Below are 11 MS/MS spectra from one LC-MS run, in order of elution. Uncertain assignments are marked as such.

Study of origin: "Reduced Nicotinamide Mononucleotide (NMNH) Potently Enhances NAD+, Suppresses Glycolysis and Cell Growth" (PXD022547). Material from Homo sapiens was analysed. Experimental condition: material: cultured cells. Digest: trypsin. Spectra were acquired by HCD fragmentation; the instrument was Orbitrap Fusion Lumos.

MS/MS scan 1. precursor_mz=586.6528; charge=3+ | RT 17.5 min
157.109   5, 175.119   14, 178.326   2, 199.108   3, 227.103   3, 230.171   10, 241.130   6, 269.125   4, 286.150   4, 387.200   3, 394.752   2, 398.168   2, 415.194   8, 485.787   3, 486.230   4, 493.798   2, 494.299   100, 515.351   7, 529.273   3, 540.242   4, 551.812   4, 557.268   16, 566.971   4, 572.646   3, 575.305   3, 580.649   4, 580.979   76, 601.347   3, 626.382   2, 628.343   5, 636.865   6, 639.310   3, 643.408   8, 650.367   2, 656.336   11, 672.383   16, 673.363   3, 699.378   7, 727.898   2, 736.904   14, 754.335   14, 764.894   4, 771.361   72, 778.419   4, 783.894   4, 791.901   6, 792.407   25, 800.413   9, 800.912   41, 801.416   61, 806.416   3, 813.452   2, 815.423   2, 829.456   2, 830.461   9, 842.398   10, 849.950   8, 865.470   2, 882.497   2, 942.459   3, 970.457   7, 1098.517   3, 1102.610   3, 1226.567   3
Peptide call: REEAAVDAQQQK(tmt)R 0.99
Monoisotopic mass: 1756.9383 Da
Error: -1.0 ppm
Explained intensity: 76%
Bond coverage: 12 of 12
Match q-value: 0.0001
Source protein: Plectin (PLEC, Q15149)
Order not fixed by the main ion series: none
Interpreted peaks: y1 175.119, y4++ 394.752, y6++ 494.299, y7 1102.610, y7++ 551.812, y8++ 601.347, y9++ 636.865, y10++ 672.383, y11++ 736.904, y12++ 801.416, b2 286.150, b3 415.194, b4 486.230, b5 557.268, b6 656.336, b7 771.361, b8 842.398, b9 970.457, b10 1098.517, b11 1226.567, y1-H2O 157.109, y2-NH3 515.351, y3-NH3 643.408, y6-NH3++ 485.787, y11-H2O++ 727.898, b2-NH3 269.125, b3-NH3 398.168, b5-NH3 540.242, b6-NH3 639.310, b7-NH3 754.335, a3 387.200, a5 529.273, a6 628.343, a9 942.459, parent-H2O+++ 580.649, parent-NH3+++ 580.979, whole tag 230.171

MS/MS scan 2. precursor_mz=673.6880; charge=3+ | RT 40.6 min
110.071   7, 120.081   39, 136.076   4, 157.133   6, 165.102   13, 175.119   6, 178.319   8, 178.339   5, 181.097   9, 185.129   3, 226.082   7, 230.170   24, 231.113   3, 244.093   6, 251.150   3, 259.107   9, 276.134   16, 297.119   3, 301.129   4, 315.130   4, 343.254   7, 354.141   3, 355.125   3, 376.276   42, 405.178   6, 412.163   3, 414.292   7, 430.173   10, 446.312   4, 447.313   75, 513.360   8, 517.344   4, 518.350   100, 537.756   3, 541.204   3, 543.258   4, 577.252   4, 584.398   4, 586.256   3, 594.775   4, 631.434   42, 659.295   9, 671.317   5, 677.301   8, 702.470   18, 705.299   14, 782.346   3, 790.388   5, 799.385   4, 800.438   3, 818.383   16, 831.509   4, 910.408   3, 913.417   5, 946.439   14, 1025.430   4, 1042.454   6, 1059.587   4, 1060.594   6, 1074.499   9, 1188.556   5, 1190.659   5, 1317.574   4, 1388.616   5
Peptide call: FQEYHIQQNEALAAK(tmt) 0.99
Monoisotopic mass: 2018.0424 Da
Error: -0.1 ppm
Explained intensity: 79%
Bond coverage: 12 of 14
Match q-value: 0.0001
Source protein: Mitochondrial import inner membrane translocase subunit Tim9 (TIMM9, Q9Y5J7)
Order not fixed by the main ion series: F1-Q2, Y4-H5
Interpreted peaks: y1 376.276, y2 447.313, y3 518.350, y4 631.434, y5 702.470, y6 831.509, b2 276.134, b3 405.178, b5 705.299, b6 818.383, b7 946.439, b8 1074.499, b8++ 537.756, b9++ 594.775, b10 1317.574, b10++ 659.295, b11 1388.616, b2-NH3 259.107, b9-NH3++ 586.256, a5 677.301, a6 790.388, int(AL-CO) 157.133, int(AL) 185.129, int(NE-H2O) 226.082, int(NE) 244.093, int(HI) 251.150, int(NEA-H2O) 297.119, int(YH) 301.129, int(NEA) 315.130, int(EYH-H2O) 412.163, int(EYH) 430.173, int(EYHI) 543.258, imm H 110.071, imm F 120.081, imm Y 136.076, whole tag 230.170

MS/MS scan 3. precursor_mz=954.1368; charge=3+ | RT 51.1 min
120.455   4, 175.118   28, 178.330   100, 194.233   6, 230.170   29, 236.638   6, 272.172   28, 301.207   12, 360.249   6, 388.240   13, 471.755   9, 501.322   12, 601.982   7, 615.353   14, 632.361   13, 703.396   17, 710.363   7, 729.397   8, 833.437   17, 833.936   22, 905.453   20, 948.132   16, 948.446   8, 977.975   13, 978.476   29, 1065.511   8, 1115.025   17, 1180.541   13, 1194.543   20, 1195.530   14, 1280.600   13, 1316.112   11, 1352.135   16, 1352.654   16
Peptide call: (tmt)-ASIMASDC(cam)EPALNQAEGRNPTLER with an M+1 precursor 0.99
Monoisotopic mass: 2858.3854 Da
Explained intensity: 54%
Bond coverage: 12 of 23
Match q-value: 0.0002
Source protein: Neurochondrin (NCDN, Q9UBB6)
Order not fixed by the main ion series: S6-D7, P10-E16, G17-R18, P20-E23
Interpreted peaks: y1 175.118, y5 615.353, y6 729.397, y8++ 471.755, y15++ 833.437, y17++ 977.975, b1 301.207, b2 388.240, b3 501.322, b4 632.361, b5 703.396, b7 905.453, b8 1065.511, b9 1194.543, a2 360.249, parent-NH3+++ 948.132, whole tag 230.170, y15++ iso1 833.936, y17++ iso1 978.476

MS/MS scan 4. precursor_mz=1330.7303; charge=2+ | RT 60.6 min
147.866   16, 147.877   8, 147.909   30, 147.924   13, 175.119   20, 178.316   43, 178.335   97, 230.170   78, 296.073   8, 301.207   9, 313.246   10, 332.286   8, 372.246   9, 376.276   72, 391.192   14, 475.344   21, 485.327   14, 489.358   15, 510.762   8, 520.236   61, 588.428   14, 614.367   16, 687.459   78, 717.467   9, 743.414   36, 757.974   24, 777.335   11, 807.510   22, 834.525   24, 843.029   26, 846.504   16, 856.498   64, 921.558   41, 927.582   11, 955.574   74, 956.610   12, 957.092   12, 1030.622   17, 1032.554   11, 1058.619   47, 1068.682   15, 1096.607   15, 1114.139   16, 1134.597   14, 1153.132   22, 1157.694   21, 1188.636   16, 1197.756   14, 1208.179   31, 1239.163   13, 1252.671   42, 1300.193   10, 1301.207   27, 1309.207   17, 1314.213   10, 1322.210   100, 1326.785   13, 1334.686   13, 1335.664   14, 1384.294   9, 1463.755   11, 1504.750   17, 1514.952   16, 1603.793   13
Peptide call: LATALQK(tmt)LEEAEK(tmt)AADESER 0.90
Monoisotopic mass: 2659.4434 Da
Error: +1.0 ppm
Explained intensity: 22%
Bond coverage: 8 of 19
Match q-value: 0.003
Order not fixed by the main ion series: L1-L8, A11-E12, A14-D16, S18-E19
Interpreted peaks: y1 175.119, y3 391.192, y4 520.236, y7 777.335, y8 1134.597, y10 1334.686, b8 1068.682, b9 1197.756, b10 1326.785, parent-NH3++ 1322.210, whole tag 230.170

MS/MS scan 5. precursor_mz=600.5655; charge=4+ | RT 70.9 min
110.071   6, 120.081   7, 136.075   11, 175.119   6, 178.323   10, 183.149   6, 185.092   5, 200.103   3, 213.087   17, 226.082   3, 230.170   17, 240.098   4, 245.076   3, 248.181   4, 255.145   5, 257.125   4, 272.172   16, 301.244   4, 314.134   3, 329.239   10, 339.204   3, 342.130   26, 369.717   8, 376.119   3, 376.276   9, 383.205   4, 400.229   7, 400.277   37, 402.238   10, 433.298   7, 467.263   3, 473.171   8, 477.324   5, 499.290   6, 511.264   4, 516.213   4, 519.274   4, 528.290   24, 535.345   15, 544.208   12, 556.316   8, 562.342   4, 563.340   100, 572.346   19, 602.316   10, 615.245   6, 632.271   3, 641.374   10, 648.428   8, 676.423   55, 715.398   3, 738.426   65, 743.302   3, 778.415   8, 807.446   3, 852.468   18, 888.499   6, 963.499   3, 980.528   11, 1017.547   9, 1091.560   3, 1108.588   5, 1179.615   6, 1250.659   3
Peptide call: (tmt)-VAYIPDEMAAQQNPLQQPR with an M+1 precursor 0.99
Monoisotopic mass: 2397.2314 Da
Explained intensity: 79%
Bond coverage: 17 of 18
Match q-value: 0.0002
Source protein: Insulin-like growth factor 2 mRNA-binding protein 3 (IGF2BP3, O00425)
Order not fixed by the main ion series: P5-D6
Interpreted peaks: y1 175.119, y2 272.172, y3 400.229, y4 528.290, y5 641.374, y6 738.426, y6++ 369.717, y7 852.468, y8 980.528, y9 1108.588, y10 1179.615, y11 1250.659, b1 329.239, b2 400.277, b3 563.340, b4 676.423, b6 888.499, b7 1017.547, y2-NH3 255.145, y3-NH3 383.205, y4-NH3 511.264, y8-NH3 963.499, y9-NH3 1091.560, a1 301.244, a3 535.345, a4 648.428, int(PD-CO) 185.092, int(AQ) 200.103, int(PD) 213.087, int(DE) 245.076, int(QQ) 257.125, int(PLQ) 339.204, int(PDE) 342.130, int(DEM) 376.119, int(PLQQ) 467.263, int(PDEM) 473.171, int(PDEMA) 544.208, int(PDEMAA) 615.245, imm Y 136.075, whole tag 230.170

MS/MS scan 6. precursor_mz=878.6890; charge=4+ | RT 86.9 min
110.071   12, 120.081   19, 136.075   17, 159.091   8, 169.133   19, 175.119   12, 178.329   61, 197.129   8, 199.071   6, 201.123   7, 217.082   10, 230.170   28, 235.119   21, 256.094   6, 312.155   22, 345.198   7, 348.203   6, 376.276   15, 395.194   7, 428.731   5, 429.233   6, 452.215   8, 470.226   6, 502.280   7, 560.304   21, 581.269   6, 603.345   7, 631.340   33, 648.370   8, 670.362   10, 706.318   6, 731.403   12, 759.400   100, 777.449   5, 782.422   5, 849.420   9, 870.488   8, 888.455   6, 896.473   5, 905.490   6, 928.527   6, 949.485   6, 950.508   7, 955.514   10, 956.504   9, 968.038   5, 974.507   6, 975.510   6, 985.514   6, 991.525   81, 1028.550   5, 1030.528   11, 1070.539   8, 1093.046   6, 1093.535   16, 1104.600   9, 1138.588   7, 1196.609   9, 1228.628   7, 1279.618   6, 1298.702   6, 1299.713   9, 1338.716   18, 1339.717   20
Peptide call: (tmt)-GSWAQPVDTGVSEASLGDGEPHIPSLLSMSTR with an M+1 precursor 0.90
Monoisotopic mass: 3509.7300 Da
Explained intensity: 60%
Bond coverage: 11 of 31
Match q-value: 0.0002
Source protein: Constitutive coactivator of PPAR-gamma-like protein 2 (FAM120C, Q9NX05)
Order not fixed by the main ion series: G1-W3, P6-V7, T9-G10, V11-E20, P21-H22, P24-L27, S28-T31
Interpreted peaks: y1 175.119, y5 581.269, y9 991.525, y10 1104.600, y12 1338.716, b3 560.304, b4 631.340, b5 759.400, b7 955.514, b8 1070.539, b10 1228.628, y9-NH3 974.507, a4 603.345, a5 731.403, int(PV-CO) 169.133, int(PV) 197.129, int(DT-H2O) 199.071, int(SL) 201.123, int(DT) 217.082, int(PH) 235.119, int(PVD) 312.155, int(PHI) 348.203, int(PVDTG) 470.226, imm H 110.071, imm W 159.091, whole tag 230.170, y9-NH3 iso1 975.510, y12 iso1 1339.717

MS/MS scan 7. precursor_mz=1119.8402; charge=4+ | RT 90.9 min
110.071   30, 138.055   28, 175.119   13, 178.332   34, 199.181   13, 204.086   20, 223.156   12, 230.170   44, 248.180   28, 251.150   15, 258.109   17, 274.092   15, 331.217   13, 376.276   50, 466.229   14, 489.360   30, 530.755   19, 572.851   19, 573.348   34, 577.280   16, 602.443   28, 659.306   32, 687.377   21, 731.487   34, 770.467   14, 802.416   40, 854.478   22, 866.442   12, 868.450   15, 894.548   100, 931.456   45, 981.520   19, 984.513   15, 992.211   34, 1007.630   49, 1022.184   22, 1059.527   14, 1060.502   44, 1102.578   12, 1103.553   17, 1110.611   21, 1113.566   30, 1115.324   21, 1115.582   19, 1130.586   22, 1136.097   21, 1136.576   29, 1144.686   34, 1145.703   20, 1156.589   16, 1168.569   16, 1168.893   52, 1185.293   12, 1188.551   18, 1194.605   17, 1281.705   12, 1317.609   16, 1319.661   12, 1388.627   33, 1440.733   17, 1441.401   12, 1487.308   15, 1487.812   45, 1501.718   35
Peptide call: (tmt)-TLENDEEQEALPSLDK(tmt)PGWYSQGNAVHLYELLK(tmt) with an M+2 precursor 0.90; else (tmt)-TLENDEEQEALPSLDK(tmt)PGWYSQGN(deam)AVHLYELLK(tmt) with an M+1 precursor 0.05
The extra dalton could be deamidation or an isotope peak.
Monoisotopic mass: 4473.3312 Da
Explained intensity: 56%
Bond coverage: 19 of 32
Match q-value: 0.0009
Source protein: 5'-nucleotidase domain-containing protein 1 (NT5DC1, Q5TFE4)
Order not fixed by the main ion series: L2-E3, P12-D15, P17-V26
Interpreted peaks under the best match: y1 376.276, y2 489.360, y3 602.443, y4 731.487, y5 894.548, y6 1007.630, y7 1144.686, y7++ 572.851, y17++ 1102.578, y18+++ 854.478, y22++ 1487.308, b1 331.217, b3 573.348, b4 687.377, b5 802.416, b6 931.456, b7 1060.502, b8 1188.551, b9 1317.609, b10 1388.627, b11 1501.718, b16++ 1136.097, b27+++ 1156.589, int(HL-CO) 223.156, int(HL) 251.150, int(EQ) 258.109, imm H 110.071, whole tag 230.170, y22++ iso1 1487.812

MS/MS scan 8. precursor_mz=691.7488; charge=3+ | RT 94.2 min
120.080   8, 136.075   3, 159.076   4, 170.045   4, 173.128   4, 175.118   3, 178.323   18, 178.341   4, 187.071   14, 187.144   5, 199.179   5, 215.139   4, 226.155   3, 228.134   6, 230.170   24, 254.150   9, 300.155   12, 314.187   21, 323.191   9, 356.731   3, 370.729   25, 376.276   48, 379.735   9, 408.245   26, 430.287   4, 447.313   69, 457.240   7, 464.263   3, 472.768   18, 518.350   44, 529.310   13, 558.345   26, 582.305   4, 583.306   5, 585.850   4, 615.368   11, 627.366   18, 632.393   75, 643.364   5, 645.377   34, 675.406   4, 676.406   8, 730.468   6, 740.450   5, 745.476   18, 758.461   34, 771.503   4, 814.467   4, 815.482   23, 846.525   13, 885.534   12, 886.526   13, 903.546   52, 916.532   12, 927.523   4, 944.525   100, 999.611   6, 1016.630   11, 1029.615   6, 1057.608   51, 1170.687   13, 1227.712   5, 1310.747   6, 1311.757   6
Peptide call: (tmt)-K(lac)QSLGELIGTLNAAK(tmt) 0.75
Interpreted peaks: y1 376.276, y2 447.313, y3 518.350, y4 632.393, y5 745.476, y6 846.525, y7 903.546, y8 1016.630, b1 430.287, b2 558.345, b3 645.377, b3++ 323.191, b4 758.461, b4++ 379.735, b5 815.482, b5++ 408.245, b6 944.525, b6++ 472.768, b7 1057.608, b7++ 529.310, b8 1170.687, b8++ 585.850, b9 1227.712, y4-NH3 615.368, y7-H2O 885.534, y7-NH3 886.526, y8-NH3 999.611, b3-H2O 627.366, b3-H2O++ 314.187, b4-H2O 740.450, b4-H2O++ 370.729, b10-H2O 1310.747, a4 730.468, a6 916.532, a7 1029.615, int(GT) 159.076, int(GE) 187.071, int(TL-CO) 187.144, int(TL) 215.139, int(LN) 228.134, int(LGE) 300.155, whole tag 230.170, b10-H2O iso1 1311.757

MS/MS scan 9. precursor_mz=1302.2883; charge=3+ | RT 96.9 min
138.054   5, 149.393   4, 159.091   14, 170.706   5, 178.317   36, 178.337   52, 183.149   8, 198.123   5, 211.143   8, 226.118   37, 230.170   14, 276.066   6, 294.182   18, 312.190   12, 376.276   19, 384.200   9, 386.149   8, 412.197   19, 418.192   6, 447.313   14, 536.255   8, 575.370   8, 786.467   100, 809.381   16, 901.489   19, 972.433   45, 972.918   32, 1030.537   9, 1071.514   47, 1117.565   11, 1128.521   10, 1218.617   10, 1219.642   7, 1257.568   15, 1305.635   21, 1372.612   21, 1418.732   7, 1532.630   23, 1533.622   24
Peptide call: (tmt)-FC(cam)AGGSYVGEDC(cam)PQWMVPITISTSEDPNQAK(tmt) with an M+2 precursor 0.99
Monoisotopic mass: 3901.8367 Da
Explained intensity: 78%
Bond coverage: 17 of 30
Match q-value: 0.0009
Source protein: Puromycin-sensitive aminopeptidase (NPEPPS, P55786)
Order not fixed by the main ion series: F1-S6, P13-T20, P27-N28
Interpreted peaks: y1 376.276, y2 447.313, y3 575.370, y5 786.467, y6 901.489, y7 1030.537, y8 1117.565, y9 1218.617, y10 1305.635, y11 1418.732, b6 809.381, b7 972.433, b8 1071.514, b9 1128.521, b10 1257.568, b11 1372.612, b12 1532.630, int(PI-CO) 183.149, int(PQ-CO) 198.123, int(PI) 211.143, int(PQ) 226.118, int(DC(cam)) 276.066, int(PIT-H2O) 294.182, int(PIT) 312.190, int(C(cam)PQ) 386.149, int(PQW) 412.197, imm W 159.091, whole tag 230.170, b12 iso1 1533.622

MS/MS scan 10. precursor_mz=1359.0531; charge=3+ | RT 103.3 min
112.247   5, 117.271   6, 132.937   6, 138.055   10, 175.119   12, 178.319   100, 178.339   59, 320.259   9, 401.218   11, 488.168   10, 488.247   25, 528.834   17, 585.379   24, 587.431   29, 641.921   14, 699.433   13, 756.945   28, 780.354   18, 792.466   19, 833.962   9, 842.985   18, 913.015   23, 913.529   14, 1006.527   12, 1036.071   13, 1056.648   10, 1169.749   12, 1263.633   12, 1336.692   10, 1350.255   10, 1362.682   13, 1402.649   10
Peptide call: (tmt)-K(tmt)PC(cam)VLILDDATSALDANSQLQVEQLLYESPER with an M+1 precursor 0.95
Monoisotopic mass: 4073.1397 Da
Explained intensity: 56%
Bond coverage: 16 of 31
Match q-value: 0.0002
Source protein: Antigen peptide transporter 1 (TAP1, Q03518)
Order not fixed by the main ion series: P2-L5, S12-D15, A16-Q21, E23-Q24, Y27-E28, P30-E31
Interpreted peaks: y1 175.119, y3 401.218, y4 488.247, y6 780.354, y8 1006.527, y10 1263.633, y11 1362.682, b1 587.431, b5 1056.648, b5++ 528.834, b6 1169.749, b6++ 585.379, b7++ 641.921, b8++ 699.433, b9++ 756.945, b10++ 792.466, b11++ 842.985, b15++ 1036.071, b13-H2O++ 913.015

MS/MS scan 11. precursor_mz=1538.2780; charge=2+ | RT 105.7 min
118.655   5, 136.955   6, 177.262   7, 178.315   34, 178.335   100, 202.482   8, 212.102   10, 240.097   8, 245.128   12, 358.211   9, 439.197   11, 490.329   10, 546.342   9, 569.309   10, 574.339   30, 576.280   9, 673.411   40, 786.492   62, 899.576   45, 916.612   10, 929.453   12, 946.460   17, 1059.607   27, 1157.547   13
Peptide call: (tmt)-GTSVVLIC(cam)PQDGM(ox)EAIPNPFIQQQDA with an M+2 precursor 0.85
Monoisotopic mass: 3072.5099 Da
Explained intensity: 54%
Bond coverage: 6 of 25
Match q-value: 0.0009
Source protein: U6 snRNA-associated Sm-like protein LSm7 (LSM7, Q9UK45)
Order not fixed by the main ion series: G1-V4, P9-N18, P19-A26
Interpreted peaks: y8 946.460, b4 574.339, b5 673.411, b6 786.492, b7 899.576, b8 1059.607, a4 546.342, int(PN) 212.102, int(PF) 245.128, int(PFI) 358.211, int(PNPFI) 569.309